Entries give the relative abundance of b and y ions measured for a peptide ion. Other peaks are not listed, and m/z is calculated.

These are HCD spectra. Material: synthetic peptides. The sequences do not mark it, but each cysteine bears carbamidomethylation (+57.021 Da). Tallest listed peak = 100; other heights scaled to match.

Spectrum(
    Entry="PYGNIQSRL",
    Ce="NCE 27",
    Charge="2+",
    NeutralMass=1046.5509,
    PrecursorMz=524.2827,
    mz_array=[132.10,261.12,288.20,318.14,375.24,432.19,458.74,475.76,503.29,545.27,616.38,673.33,730.42,787.44,950.51],
    intensity_array=[2,21,2,7,8,8,6,4,19,3,10,1,11,100,64],
    assignment=["y1","b2","y2","b3","y3","b4","b8(2+)","y8(2+)","y4","b5","y5","b6","y6","y7","y8"]
)

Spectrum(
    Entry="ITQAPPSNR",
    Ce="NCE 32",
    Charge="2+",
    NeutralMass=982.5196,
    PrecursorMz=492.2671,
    mz_array=[175.12,215.14,285.65,343.20,376.19,385.20,414.23,473.25,570.30,641.34,769.40,870.44],
    intensity_array=[3,7,24,6,12,1,4,15,100,45,23,8],
    assignment=["y1","b2","y5(2+)","b3","y3","y7(2+)","b4","y4","y5","y6","y7","y8"]
)

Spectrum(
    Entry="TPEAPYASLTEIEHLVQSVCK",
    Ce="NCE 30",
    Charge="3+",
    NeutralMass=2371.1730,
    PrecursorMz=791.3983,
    mz_array=[147.11,199.11,307.14,328.15,399.19,485.76,720.37,821.93,833.45,970.51,987.50,1023.02,1087.54,1099.56],
    intensity_array=[5,28,13,32,46,9,14,19,8,12,100,15,28,13],
    assignment=["y1","b2","y2","b3","b4","y8(2+)","y6","y14(2+)","y7","y8","y17(2+)","y18(2+)","y19(2+)","y9"]
)

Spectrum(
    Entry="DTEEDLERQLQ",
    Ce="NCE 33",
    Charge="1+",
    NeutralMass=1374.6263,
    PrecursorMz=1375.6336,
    mz_array=[147.08,217.08,260.16,346.12,388.22,475.17,544.32,590.19,673.36,703.28,786.45,832.32,901.47,988.42,1030.52,1116.48,1159.56,1229.56,1260.61],
    intensity_array=[2,1,1,3,2,4,34,15,6,12,100,8,22,19,18,5,2,4,58],
    assignment=["y1","b2","y2","b3","y3","b4","y4","b5","y5","b6","y6","b7","y7","b8","y8","b9","y9","b10","y10"]
)

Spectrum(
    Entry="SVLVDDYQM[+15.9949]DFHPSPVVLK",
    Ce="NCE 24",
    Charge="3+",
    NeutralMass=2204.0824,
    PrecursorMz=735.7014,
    mz_array=[147.11,187.11,260.20,300.19,359.27,399.26,512.30,514.29,555.39,569.82,629.31,643.33,707.36,739.47,788.90,846.41,876.53,903.92,953.46,1010.00,1023.60,1138.63,1285.66],
    intensity_array=[3,47,4,48,2,10,2,2,3,1,1,5,9,11,12,18,2,100,54,40,2,1,1],
    assignment=["y1","b2","y2","b3","y3","b4","y9(2+)","b5","y5","y10(2+)","b6","y11(2+)","y12(2+)","y7","y13(2+)","y14(2+)","y8","y15(2+)","y16(2+)","y17(2+)","y9","y10","y11"]
)

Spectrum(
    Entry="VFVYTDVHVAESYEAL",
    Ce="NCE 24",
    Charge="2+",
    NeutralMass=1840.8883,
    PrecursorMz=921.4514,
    mz_array=[132.10,203.14,247.14,332.18,346.21,509.28,582.28,630.82,674.33,725.35,820.39,855.90,961.48,1018.48,1060.55,1131.58,1232.58,1260.63,1333.63,1347.66,1496.69,1510.72,1595.76,1639.76],
    intensity_array=[18,32,100,9,35,9,9,7,21,6,38,13,12,6,15,31,9,42,12,22,22,8,9,13],
    assignment=["y1","y2","b2","y3","b3","b4","y5","b11(2+)","b12(2+)","b6","b14(2+)","b15(2+)","b8","y9","b9","b10","y11","b11","y12","b12","y13","b13","y14","b14"]
)

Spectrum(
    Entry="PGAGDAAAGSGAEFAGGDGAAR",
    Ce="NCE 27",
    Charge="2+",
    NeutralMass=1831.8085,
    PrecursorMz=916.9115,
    mz_array=[155.08,175.12,226.12,283.14,374.21,398.17,469.20,540.24,603.28,611.28,668.30,674.32,821.39,950.43,1012.43,1021.47,1078.49,1159.50,1165.52,1222.54,1293.58,1364.62,1435.66,1459.61],
    intensity_array=[10,26,38,13,100,82,39,49,43,37,10,31,35,27,12,13,34,12,27,84,65,38,16,17],
    assignment=["b2","y1","b3","b4","y4","b5","b6","b7","y7","b8","b9","y8","y9","y10","b13","y11","y12","b14","y13","y14","y15","y16","y17","b18"]
)

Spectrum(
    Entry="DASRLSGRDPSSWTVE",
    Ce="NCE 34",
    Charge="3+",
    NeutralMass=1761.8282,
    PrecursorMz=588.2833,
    mz_array=[148.06,187.07,247.13,422.23,430.20,479.74,543.29,571.78,615.30,708.34,745.37,758.86,808.39,824.41,958.47],
    intensity_array=[100,11,18,4,1,24,2,4,12,13,19,41,11,2,3],
    assignment=["y1","b2","y2","b8(2+)","b4","b9(2+)","b5","b11(2+)","b12(2+)","b13(2+)","y13(2+)","b14(2+)","b15(2+)","y15(2+)","b9"]
)

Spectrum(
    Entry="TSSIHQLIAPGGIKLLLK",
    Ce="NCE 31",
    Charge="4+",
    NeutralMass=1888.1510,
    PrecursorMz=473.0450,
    mz_array=[147.11,189.09,260.20,307.73,373.28,392.79,421.30,469.82,486.36,500.99,505.34,526.26,561.88,567.70,596.71,614.46,638.36,654.32,682.46,750.98,767.40,784.57,841.59,880.49,938.64,951.53,1009.68,1122.76],
    intensity_array=[18,14,8,3,2,4,5,100,6,17,25,1,4,11,8,8,1,3,3,4,4,6,20,1,33,1,7,1],
    assignment=["y1","b2","y2","y5(2+)","y3","y7(2+)","y8(2+)","y9(2+)","y4","y14(3+)","y10(2+)","b5","y11(2+)","y16(3+)","y17(3+)","y5","b13(2+)","b6","y13(2+)","y14(2+)","b7","y7","y8","b8","y9","b9","y10","y11"]
)

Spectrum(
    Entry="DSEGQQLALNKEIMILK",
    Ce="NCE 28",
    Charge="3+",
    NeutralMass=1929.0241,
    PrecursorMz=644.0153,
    mz_array=[147.11,203.07,260.20,332.11,373.28,389.13,437.78,494.80,504.32,517.19,551.34,586.86,617.41,643.40,645.25,707.43,746.45,771.46,799.97,864.49,874.54,908.01,988.59,1172.71],
    intensity_array=[10,20,9,4,3,2,2,6,2,2,12,18,2,83,1,24,4,12,100,45,2,3,3,2],
    assignment=["y1","b2","y2","b3","y3","b4","y7(2+)","y8(2+)","y4","b5","y9(2+)","y10(2+)","y5","y11(2+)","b6","y12(2+)","y6","y13(2+)","y14(2+)","y15(2+)","y7","y16(2+)","y8","y10"]
)